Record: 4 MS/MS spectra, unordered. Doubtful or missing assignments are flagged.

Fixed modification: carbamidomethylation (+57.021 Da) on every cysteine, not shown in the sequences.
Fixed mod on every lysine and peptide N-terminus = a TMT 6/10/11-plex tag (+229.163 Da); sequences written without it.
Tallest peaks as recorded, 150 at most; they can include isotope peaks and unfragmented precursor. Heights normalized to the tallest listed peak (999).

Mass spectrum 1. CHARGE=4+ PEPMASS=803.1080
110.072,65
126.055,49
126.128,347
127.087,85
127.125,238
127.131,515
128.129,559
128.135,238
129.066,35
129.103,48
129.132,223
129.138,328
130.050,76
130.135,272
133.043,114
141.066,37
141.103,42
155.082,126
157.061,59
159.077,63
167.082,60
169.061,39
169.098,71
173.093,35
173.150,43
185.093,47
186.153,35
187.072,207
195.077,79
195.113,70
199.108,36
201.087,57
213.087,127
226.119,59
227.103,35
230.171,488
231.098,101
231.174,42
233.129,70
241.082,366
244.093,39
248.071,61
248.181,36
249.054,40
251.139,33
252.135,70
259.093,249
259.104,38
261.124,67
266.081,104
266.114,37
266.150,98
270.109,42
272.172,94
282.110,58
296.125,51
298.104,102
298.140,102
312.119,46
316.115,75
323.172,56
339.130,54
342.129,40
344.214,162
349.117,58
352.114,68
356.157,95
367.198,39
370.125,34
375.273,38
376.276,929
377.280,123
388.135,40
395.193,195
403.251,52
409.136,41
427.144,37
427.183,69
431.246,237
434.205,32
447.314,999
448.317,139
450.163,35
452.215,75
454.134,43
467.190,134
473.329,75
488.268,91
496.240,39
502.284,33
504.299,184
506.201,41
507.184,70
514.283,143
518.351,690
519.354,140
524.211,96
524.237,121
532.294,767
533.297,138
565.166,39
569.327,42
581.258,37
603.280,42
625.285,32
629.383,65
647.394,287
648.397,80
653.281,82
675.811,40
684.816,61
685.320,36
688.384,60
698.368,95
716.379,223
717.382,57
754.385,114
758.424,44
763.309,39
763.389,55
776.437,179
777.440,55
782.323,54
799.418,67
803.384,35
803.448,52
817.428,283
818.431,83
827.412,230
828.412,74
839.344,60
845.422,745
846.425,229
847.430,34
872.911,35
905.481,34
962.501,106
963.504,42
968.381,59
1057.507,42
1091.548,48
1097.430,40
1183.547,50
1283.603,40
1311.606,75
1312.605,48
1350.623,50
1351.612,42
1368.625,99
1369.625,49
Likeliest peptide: NSTPSEPDS(ph)GQGPPAEEEEGEEEAAK [very strong]
Elemental formula: C123[13C]8H204N31[15N]2O58P
Residues whose order the peaks leave open: P4-S5, P7-D8, S9-E18
Annotation: 376.276 [y1+ +K], 447.314 [y2+ +A], 518.351 [y3+ +A], 647.394 [y4+ +E], 776.437 [y5+ +E], 905.481 [y6+ +E], 962.501 [y7+ +G], 1091.548 [y8+ +E], 344.214 [b1+ +N], 431.246 [b2+ +S], 532.294 [b3+ +T], 716.379 [b5+ +PS], 845.422 [b6+ +E], 1057.507 [b8+ +PD], 629.383 [y4-H2O+], 758.424 [y5-H2O+], 514.283 [b3-H2O+], 698.368 [b5-H2O+], 827.412 [b6-H2O+], 1183.547 [b10-H3PO4+], 1311.606 [b11-H3PO4+], 1368.625 [b12-H3PO4+], 403.251 [a2+], 504.299 [a3+], 688.384 [a5+], 817.428 [a6+], 127.087 [int. GP-CO], 141.103 [int. PA-CO], 155.082 [int. GP], 159.077 [int. EG-CO], 167.082 [int. PS-H2O], 169.061 [int. EG-H2O], 169.098 [int. PA], 173.093 [int. AE-CO], 185.093 [int. PS], 187.072 [int. EG], 195.113 [int. PP], 199.108 [int. TP], 201.087 [int. AE], 213.087 [int. PD], 227.103 [int. EP], 231.098 [int. EE-CO], 241.082 [int. EE-H2O], 252.135 [int. GPP], 259.093 [int. EE], 266.150 [int. PPA], 298.104 [int. EEG-H2O], 298.140 [int. PAE], 316.115 [int. EEG], 323.172 [int. GPPA], 342.129 [int. EPD], 370.125 [int. EEE-H2O], 388.135 [int. EEE], 395.193 [int. PPAE], 427.183 [int. PAEE], 524.237 [int. PPAEE], 565.166 [int. PDS(ph)GQ], 653.281 [int. PPAEEE], 230.171 [tag ion], 126.128 [reporter ion], 127.125 [reporter ion], 127.131 [reporter ion], 128.129 [reporter ion], 128.135 [reporter ion], 129.132 [reporter ion], 129.138 [reporter ion], 130.135 [reporter ion], 231.174 [tag ion iso1], 377.280 [y1+ iso1], 448.317 [y2+ iso1], 519.354 [y3+ iso1], 533.297 [b3+ iso1], 648.397 [y4+ iso1], 717.382 [b5+ iso1], 777.440 [y5+ iso1], 818.431 [a6+ iso1], 828.412 [b6-H2O+ iso1], 846.425 [b6+ iso1], 847.430 [b6+ iso2], 963.504 [y7+ iso1], 1312.605 [b11-H3PO4+ iso1], 1369.625 [b12-H3PO4+ iso1]

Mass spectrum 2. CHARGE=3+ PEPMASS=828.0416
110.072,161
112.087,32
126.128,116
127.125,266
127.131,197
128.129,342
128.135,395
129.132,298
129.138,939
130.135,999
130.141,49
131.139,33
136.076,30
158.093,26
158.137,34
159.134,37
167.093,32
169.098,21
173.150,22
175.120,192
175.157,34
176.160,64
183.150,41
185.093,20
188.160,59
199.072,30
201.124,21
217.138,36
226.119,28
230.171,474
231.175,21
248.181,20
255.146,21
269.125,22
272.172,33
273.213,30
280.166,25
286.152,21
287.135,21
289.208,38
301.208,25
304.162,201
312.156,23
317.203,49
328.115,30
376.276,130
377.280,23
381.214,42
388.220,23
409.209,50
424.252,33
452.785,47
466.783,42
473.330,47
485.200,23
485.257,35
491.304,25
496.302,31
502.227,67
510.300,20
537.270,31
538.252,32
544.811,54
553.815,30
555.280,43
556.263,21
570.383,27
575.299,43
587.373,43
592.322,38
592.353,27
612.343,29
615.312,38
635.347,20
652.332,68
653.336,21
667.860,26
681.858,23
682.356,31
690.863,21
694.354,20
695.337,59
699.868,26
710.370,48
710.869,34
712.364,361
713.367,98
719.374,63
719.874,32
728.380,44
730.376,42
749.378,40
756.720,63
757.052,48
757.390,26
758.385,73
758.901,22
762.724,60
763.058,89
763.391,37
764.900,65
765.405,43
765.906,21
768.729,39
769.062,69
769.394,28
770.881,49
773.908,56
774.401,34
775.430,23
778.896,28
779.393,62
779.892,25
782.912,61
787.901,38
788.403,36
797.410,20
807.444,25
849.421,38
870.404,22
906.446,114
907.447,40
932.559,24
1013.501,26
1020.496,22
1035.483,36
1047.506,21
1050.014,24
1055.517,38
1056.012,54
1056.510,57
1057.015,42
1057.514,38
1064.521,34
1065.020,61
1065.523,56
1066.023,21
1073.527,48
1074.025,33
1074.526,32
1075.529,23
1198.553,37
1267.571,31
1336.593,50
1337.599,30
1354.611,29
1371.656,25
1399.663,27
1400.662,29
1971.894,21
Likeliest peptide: SGSNKSS(ph)YEGHPLS(ph)EER [weak]; else SGSNKS(ph)SYEGHPLS(ph)EER [very weak]
The site of the modification is ambiguous.
Annotation for the first candidate: 175.120 [y1+ +R], 304.162 [y2+ +E], 317.203 [b1+ +S], 575.299 [b4+ +GSN], 932.559 [b5+ +K], 466.783 [b5++], 510.300 [b6++ +S], 158.093 [y1-NH3+], 286.152 [y2-H2O+], 287.135 [y2-NH3+], 502.227 [y4-H3PO4+], 615.312 [y5-H3PO4+], 712.364 [y6-H3PO4+], 849.421 [y7-H3PO4+], 906.446 [y8-H3PO4+], 1035.483 [y9-H3PO4+], 1198.553 [y10-H3PO4+], 544.811 [b7-H3PO4++], 690.863 [b9-H3PO4++], 719.374 [b10-H3PO4++], 787.901 [b11-H3PO4++], 289.208 [a1+], 110.072 [imm. H], 112.087 [imm. R-NH3], 136.076 [imm. Y], 230.171 [tag ion], 126.128 [reporter ion], 127.125 [reporter ion], 127.131 [reporter ion], 128.129 [reporter ion], 128.135 [reporter ion], 129.132 [reporter ion], 129.138 [reporter ion], 130.135 [reporter ion], 130.141 [reporter ion], 131.139 [reporter ion], 231.175 [tag ion iso1], 713.367 [y6-H3PO4+ iso1], 719.874 [b10-H3PO4++ iso1], 788.403 [b11-H3PO4++ iso1], 907.447 [y8-H3PO4+ iso1]

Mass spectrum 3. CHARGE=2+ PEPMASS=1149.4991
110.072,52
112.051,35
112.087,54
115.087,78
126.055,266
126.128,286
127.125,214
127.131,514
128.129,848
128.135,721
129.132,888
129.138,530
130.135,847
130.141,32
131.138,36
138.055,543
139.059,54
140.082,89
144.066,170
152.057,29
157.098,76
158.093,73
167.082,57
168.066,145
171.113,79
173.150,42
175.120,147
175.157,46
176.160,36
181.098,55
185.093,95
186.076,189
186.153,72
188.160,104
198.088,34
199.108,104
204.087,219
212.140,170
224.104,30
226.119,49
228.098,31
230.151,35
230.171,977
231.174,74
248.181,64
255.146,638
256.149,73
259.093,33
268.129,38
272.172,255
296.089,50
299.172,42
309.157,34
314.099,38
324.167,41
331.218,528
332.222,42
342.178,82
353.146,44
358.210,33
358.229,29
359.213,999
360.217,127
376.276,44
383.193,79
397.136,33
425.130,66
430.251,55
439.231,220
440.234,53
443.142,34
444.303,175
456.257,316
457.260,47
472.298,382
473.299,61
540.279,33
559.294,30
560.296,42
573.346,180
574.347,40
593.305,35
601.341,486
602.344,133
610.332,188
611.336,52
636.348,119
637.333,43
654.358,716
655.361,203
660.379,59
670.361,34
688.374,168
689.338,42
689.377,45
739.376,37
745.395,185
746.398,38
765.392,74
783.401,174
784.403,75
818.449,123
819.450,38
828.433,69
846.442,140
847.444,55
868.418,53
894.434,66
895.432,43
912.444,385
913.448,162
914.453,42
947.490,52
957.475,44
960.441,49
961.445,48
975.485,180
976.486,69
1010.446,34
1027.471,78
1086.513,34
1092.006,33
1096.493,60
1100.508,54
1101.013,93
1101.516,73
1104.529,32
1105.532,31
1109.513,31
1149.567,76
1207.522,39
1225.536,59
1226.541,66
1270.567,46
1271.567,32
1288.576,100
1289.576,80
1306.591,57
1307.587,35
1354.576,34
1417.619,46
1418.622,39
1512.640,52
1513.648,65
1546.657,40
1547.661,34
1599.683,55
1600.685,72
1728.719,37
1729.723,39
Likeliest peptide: ELESGTEES(ph)DEEPTPSPR [very strong]
Elemental formula: C88[13C]4H146N22[15N]O43P
Residues whose order the peaks leave open: P13-T14, P15-S16
Annotation: 175.120 [y1+ +R], 272.172 [y2+ +P], 456.257 [y4+ +PS], 654.358 [y6+ +PT], 783.401 [y7+ +E], 912.444 [y8+ +E], 1027.471 [y9+ +D], 359.213 [b1+ +E], 472.298 [b2+ +L], 601.341 [b3+ +E], 688.374 [b4+ +S], 745.395 [b5+ +G], 846.442 [b6+ +T], 975.485 [b7+ +E], 1104.529 [b8+ +E], 158.093 [y1-NH3+], 255.146 [y2-NH3+], 342.178 [y3-NH3+], 439.231 [y4-NH3+], 540.279 [y5-NH3+], 636.348 [y6-H2O+], 637.333 [y6-NH3+], 765.392 [y7-H2O+], 894.434 [y8-H2O+], 1010.446 [y9-NH3+], 1096.493 [y10-H3PO4+], 1225.536 [y11-H3PO4+], 1354.576 [y12-H3PO4+], 1512.640 [y14-H3PO4+], 1599.683 [y15-H3PO4+], 1728.719 [y16-H3PO4+], 670.361 [b4-H2O+], 828.433 [b6-H2O+], 957.475 [b7-H2O+], 1086.513 [b8-H2O+], 1288.576 [b10-H3PO4+], 1417.619 [b11-H3PO4+], 1546.657 [b12-H3PO4+], 331.218 [a1+], 444.303 [a2+], 573.346 [a3+], 660.379 [a4+], 818.449 [a6+], 947.490 [a7+], 1100.508 [parent-H3PO4++], 157.098 [int. PS-CO], 167.082 [int. PS-H2O], 171.113 [int. PT-CO], 181.098 [int. PT-H2O], 185.093 [int. PS], 199.108 [int. PT], 259.093 [int. EE], 383.193 [int. PTPS], 112.087 [imm. R-NH3], 230.171 [tag ion], 126.128 [reporter ion], 127.125 [reporter ion], 127.131 [reporter ion], 128.129 [reporter ion], 128.135 [reporter ion], 129.132 [reporter ion], 129.138 [reporter ion], 130.135 [reporter ion], 130.141 [reporter ion], 131.138 [reporter ion], 231.174 [tag ion iso1], 256.149 [y2-NH3+ iso1], 332.222 [a1+ iso1], 360.217 [b1+ iso1], 440.234 [y4-NH3+ iso1], 457.260 [y4+ iso1], 473.299 [b2+ iso1], 574.347 [a3+ iso1], 602.344 [b3+ iso1], 655.361 [y6+ iso1], 689.377 [b4+ iso1], 746.398 [b5+ iso1], 784.403 [y7+ iso1], 819.450 [a6+ iso1], 847.444 [b6+ iso1], 895.432 [y8-H2O+ iso1], 913.448 [y8+ iso1], 914.453 [y8+ iso2], 976.486 [b7+ iso1], 1101.013 [parent-H3PO4++ iso1], 1101.516 [parent-H3PO4++ iso2], 1105.532 [b8+ iso1], 1226.541 [y11-H3PO4+ iso1], 1289.576 [b10-H3PO4+ iso1], 1418.622 [b11-H3PO4+ iso1], 1513.648 [y14-H3PO4+ iso1], 1547.661 [b12-H3PO4+ iso1], 1600.685 [y15-H3PO4+ iso1], 1729.723 [y16-H3PO4+ iso1]

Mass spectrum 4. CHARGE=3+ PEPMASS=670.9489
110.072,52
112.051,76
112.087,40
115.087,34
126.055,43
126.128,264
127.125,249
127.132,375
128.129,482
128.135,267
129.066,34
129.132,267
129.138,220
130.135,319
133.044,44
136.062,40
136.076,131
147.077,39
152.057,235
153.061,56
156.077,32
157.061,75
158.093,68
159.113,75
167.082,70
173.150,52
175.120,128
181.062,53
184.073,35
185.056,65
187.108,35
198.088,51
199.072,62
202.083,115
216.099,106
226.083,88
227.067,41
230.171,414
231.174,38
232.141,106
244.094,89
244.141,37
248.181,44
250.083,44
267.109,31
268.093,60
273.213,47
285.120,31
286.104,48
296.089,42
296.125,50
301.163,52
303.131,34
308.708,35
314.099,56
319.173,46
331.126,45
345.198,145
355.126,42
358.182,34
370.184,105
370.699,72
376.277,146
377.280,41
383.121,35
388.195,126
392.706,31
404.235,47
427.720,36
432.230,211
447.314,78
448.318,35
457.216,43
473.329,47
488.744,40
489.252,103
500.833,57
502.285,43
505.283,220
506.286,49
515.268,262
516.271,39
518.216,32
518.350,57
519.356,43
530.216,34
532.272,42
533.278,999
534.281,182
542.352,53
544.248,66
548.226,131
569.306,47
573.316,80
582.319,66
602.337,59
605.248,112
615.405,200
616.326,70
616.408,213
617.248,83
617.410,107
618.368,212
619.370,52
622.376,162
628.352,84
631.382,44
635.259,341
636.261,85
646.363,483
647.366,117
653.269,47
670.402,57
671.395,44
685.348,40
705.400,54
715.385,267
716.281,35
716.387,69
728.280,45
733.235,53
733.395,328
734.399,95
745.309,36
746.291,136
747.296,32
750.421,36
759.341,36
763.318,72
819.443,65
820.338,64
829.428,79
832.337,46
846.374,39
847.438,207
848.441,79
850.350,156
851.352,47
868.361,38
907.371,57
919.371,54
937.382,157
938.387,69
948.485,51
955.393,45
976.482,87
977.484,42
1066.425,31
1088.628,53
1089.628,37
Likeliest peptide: DSTISNESSQSCS(ph)SGR [weak]; else DSTISNESSQSCSS(ph)GR [very weak]
The site of the modification is ambiguous.
Annotation for the first candidate: 175.120 [y1+ +R], 232.141 [y2+ +G], 319.173 [y3+ +S], 733.235 [y6+ +SCS(ph)], 345.198 [b1+ +D], 432.230 [b2+ +S], 533.278 [b3+ +T], 646.363 [b4+ +I], 733.395 [b5+ +S], 847.438 [b6+ +N], 976.482 [b7+ +E], 158.093 [y1-NH3+], 301.163 [y3-H2O+], 388.195 [y4-H3PO4+], 548.226 [y5-H3PO4+], 635.259 [y6-H3PO4+], 763.318 [y7-H3PO4+], 850.350 [y8-H3PO4+], 937.382 [y9-H3PO4+], 1066.425 [y10-H3PO4+], 515.268 [b3-H2O+], 628.352 [b4-H2O+], 715.385 [b5-H2O+], 829.428 [b6-H2O+], 404.235 [a2+], 505.283 [a3+], 618.368 [a4+], 705.400 [a5+], 819.443 [a6+], 948.485 [a7+], 184.073 [int. SN-H2O], 198.088 [int. SQ-H2O], 202.083 [int. SN], 216.099 [int. SQ], 226.083 [int. NE-H2O], 244.094 [int. NE], 285.120 [int. SSQ-H2O], 303.131 [int. SSQ], 331.126 [int. SNE], 112.087 [imm. R-NH3], 133.044 [imm. C(cam)], 230.171 [tag ion], 126.128 [reporter ion], 127.125 [reporter ion], 127.132 [reporter ion], 128.129 [reporter ion], 128.135 [reporter ion], 129.132 [reporter ion], 129.138 [reporter ion], 130.135 [reporter ion], 231.174 [tag ion iso1], 506.286 [a3+ iso1], 516.271 [b3-H2O+ iso1], 534.281 [b3+ iso1], 619.370 [a4+ iso1], 636.261 [y6-H3PO4+ iso1], 647.366 [b4+ iso1], 716.387 [b5-H2O+ iso1], 734.399 [b5+ iso1], 848.441 [b6+ iso1], 851.352 [y8-H3PO4+ iso1], 938.387 [y9-H3PO4+ iso1], 977.484 [b7+ iso1]

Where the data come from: The specimen is from Mus musculus.